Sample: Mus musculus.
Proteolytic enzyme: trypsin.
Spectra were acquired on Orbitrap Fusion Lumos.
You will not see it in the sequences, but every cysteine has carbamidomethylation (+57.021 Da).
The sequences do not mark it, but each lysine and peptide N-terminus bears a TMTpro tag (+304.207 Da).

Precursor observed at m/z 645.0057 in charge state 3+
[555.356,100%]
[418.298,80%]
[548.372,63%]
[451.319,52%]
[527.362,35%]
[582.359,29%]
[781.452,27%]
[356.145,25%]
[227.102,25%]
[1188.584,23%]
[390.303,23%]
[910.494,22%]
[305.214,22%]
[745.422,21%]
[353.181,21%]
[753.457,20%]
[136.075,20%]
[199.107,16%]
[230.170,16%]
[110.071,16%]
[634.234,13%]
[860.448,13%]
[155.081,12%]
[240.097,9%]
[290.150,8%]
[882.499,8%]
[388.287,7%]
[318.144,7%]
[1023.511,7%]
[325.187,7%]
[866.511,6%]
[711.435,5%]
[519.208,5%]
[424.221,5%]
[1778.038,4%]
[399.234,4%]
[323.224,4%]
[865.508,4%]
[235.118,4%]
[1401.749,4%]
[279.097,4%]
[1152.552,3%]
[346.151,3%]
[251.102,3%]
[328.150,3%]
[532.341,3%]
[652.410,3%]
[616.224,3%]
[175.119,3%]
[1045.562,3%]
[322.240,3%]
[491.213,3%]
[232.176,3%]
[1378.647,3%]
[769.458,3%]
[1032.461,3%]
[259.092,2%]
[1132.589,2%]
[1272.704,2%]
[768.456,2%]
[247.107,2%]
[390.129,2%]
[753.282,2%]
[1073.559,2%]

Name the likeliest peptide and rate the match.
LHPEEYDYMK
Probability correct: 0.99

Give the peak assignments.
110.071 (imm(H)) | 136.075 (imm(Y)) | 199.107 (PE-CO internal) | 227.102 (PE internal) | 235.118 (HP internal) | 251.102 (YD-CO internal) | 259.092 (EE internal) | 279.097 (YD internal) | 305.214 (intact tag) | 356.145 (PEE internal) | 390.303 (a1) | 418.298 (b1) | 451.319 (y1) | 519.208 (PEEY internal) | 527.362 (a2) | 555.356 (b2) | 582.359 (y2) | 634.234 (PEEYD internal) | 652.410 (b3) | 745.422 (y3) | 753.457 (a4) | 781.452 (b4) | 860.448 (y4) | 882.499 (a5) | 910.494 (b5) | 1023.511 (y5) | 1045.562 (a6) | 1073.559 (b6) | 1152.552 (y6) | 1188.584 (b7) | 1378.647 (y8)

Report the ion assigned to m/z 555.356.
m/z 555.356 represents b2, namely the first 2 residues (LH), charge 1+.

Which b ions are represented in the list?
b1, b2, b3, b4, b5, b6 and b7.